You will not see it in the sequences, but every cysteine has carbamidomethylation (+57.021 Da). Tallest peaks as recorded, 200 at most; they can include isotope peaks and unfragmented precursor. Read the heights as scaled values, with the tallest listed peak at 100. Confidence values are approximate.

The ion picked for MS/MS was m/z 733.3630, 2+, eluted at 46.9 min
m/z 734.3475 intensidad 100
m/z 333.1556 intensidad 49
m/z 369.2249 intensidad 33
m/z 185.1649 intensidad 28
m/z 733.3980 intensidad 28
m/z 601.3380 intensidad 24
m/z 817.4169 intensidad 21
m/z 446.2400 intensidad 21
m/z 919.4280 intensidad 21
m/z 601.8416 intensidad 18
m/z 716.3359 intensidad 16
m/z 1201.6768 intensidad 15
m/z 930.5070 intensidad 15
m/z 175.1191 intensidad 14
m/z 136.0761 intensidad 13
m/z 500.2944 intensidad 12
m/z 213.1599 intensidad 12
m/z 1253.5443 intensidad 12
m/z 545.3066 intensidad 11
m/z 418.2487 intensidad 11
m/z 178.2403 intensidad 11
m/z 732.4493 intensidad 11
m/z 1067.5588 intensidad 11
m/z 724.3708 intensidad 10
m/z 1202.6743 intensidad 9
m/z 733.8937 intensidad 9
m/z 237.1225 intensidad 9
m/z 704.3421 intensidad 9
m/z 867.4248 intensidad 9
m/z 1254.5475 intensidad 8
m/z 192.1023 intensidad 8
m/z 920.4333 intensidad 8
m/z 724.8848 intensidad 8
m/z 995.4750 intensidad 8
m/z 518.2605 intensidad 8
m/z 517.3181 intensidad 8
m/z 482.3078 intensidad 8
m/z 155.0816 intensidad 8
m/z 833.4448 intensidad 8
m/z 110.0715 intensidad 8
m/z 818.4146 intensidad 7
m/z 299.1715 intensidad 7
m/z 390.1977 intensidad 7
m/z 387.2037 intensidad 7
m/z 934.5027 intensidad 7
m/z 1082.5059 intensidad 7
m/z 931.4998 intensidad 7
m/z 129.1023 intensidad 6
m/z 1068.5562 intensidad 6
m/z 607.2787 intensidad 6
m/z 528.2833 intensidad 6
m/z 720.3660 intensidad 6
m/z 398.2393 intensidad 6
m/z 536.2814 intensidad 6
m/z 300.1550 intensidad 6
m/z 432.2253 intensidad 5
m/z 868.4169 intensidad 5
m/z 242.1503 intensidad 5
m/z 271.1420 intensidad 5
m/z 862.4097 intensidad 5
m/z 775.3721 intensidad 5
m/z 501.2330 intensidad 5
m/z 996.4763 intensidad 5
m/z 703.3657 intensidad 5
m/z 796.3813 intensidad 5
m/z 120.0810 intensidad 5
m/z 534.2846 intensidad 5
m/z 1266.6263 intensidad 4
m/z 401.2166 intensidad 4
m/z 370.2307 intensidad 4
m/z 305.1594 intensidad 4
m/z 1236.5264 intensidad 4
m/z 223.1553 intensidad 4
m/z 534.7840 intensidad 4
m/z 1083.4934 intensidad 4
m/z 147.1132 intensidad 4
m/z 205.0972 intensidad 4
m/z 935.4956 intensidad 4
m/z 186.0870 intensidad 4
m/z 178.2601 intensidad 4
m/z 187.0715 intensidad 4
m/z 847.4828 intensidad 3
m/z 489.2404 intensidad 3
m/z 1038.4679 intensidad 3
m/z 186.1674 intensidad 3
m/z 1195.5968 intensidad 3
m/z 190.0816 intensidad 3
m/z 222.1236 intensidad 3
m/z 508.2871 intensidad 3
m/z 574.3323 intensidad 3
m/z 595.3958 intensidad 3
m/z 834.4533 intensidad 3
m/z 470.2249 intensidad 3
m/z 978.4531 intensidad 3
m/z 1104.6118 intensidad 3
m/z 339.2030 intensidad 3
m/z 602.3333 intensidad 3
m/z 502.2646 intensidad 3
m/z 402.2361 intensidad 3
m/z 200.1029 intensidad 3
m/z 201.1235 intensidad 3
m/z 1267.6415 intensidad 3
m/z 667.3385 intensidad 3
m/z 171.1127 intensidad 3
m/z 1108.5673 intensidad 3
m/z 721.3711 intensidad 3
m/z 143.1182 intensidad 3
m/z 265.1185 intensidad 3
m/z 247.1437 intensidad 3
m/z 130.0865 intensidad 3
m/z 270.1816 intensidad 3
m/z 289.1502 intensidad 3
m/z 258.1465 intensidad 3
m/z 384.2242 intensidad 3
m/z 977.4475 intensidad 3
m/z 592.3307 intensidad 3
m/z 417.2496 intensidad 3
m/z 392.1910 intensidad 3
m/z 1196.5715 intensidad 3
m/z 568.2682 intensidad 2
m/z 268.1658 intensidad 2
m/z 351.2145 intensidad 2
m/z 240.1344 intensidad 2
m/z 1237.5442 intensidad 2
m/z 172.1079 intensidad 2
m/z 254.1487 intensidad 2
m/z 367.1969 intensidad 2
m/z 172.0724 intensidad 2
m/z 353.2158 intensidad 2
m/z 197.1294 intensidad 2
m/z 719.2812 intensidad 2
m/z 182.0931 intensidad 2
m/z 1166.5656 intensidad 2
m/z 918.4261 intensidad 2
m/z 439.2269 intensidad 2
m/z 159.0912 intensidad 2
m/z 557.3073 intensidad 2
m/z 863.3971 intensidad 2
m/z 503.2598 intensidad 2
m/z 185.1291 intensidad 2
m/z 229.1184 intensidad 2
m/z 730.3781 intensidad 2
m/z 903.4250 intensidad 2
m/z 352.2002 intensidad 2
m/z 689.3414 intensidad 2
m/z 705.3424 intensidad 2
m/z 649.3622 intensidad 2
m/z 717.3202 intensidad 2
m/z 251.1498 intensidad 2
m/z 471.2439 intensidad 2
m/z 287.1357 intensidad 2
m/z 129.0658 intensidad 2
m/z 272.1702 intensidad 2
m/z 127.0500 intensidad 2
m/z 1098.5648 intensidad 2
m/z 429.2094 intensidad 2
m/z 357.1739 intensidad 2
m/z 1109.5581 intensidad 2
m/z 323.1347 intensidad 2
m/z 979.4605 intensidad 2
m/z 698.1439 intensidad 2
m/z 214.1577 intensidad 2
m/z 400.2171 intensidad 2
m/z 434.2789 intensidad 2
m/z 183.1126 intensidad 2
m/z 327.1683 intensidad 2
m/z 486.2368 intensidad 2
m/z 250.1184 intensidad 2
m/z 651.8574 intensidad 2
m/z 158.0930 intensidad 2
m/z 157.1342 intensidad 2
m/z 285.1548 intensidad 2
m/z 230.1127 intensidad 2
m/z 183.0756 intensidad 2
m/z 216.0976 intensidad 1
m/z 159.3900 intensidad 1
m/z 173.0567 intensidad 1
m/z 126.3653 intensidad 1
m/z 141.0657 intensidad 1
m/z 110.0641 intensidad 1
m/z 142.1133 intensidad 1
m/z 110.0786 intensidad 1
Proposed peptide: QAASLQAEVEYTR
Estimated confidence: 0.90
Mods: none
Formula: C62H100N18O23
Calculated mass: 1464.7209 Da
Mass error: -6.4 ppm
Matched intensity: 10%
Bond coverage: 10 of 12
Precursor neutral mass: 1464.711 Da
Order taken from the database: Q1-A2, Y11-T12
Annotated peaks:
mz,ion
175.1191,y1
136.0761,Imm-Y
724.3708,prec-18^2+
867.4248,y7
995.4750,y8
271.1420,b3
996.4763,y8 isotope
796.3813,y6
1266.6263,y11
489.2404,y8-18^2+
1195.5968,y10
978.4531,y8-17
200.1029,b2
667.3385,y5
1108.5673,y9
568.2682,y4
172.1079,a2
182.0931,b2-18
439.2269,y3
979.4605,y8-17 isotope
158.0930,y1-17
183.0756,b2-17

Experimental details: Sample: Moorella thermoacetica ATCC 39073. The sample: strain: ATCC 39073. The protein sample was treated with trypsin for digestion. The mass spectrometer used was Orbitrap Fusion Lumos, with HCD as the fragmentation method.